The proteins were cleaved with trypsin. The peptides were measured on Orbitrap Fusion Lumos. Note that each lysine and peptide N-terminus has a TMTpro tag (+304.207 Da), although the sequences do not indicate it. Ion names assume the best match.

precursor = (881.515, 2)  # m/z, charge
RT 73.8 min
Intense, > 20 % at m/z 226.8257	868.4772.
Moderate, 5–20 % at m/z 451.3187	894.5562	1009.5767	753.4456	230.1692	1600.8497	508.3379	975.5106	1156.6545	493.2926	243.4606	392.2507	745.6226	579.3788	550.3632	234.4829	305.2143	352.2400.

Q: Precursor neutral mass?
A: The calculation (m/z − 1.00728) × 2 returns 1761.015 Da.

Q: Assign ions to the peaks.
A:
451.3187: y1 +K
894.5562: y6
1009.5767: y7 +N[Deamidated]
1156.6545: y8 +F
392.2507: b1 +S
493.2926: b2 +T
753.4456: b4 +LF
868.4772: b5 +N[Deamidated]
305.2143: whole tag

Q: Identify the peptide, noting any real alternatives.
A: STLFN[Deamidated]ALTSAK, 0.99

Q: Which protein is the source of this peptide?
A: Ribosome-binding ATPase YchF (ychF, Q6MJR2), residues 16 to 26.

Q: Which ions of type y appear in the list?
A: y1, y6, y7 and y8.

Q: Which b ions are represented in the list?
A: b1, b2, b4 and b5.

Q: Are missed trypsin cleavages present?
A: No.